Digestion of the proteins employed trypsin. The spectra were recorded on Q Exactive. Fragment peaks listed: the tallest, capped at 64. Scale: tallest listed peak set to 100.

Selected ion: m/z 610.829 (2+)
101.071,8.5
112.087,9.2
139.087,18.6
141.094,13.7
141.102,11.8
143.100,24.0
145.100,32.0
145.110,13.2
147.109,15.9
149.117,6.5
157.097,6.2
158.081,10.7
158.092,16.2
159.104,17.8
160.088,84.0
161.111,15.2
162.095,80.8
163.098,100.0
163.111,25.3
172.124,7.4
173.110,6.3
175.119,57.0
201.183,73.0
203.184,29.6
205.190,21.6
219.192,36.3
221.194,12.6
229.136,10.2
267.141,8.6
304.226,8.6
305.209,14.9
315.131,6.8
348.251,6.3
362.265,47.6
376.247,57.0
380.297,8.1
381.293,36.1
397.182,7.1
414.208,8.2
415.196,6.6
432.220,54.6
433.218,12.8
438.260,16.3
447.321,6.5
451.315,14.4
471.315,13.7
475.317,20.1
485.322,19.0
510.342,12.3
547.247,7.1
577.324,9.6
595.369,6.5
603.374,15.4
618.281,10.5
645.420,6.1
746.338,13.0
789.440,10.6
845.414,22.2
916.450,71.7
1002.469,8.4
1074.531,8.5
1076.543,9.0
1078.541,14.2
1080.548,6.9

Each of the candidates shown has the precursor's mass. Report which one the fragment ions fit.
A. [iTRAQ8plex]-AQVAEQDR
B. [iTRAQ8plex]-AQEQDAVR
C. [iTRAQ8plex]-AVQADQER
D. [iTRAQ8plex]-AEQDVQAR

Candidate C, [iTRAQ8plex]-AVQADQER. A count of matched b and y ions gives 6 for A, 3 for B, 10 for C and 3 for D.

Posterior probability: 99%
Ions assigned: 101.071 -> Imm-Q, 112.087 -> Imm-R-NH3, 158.092 -> y1-NH3, 175.119 -> y1, 305.209 -> whole tag, 315.131 -> internal QAD, 348.251 -> a1, 376.247 -> b1, 414.208 -> y3-H2O, 415.196 -> y3-NH3, 432.220 -> y3, 447.321 -> a2, 475.317 -> b2, 547.247 -> y4, 603.374 -> b3, 618.281 -> y5, 746.338 -> y6, 789.440 -> b5, 845.414 -> y7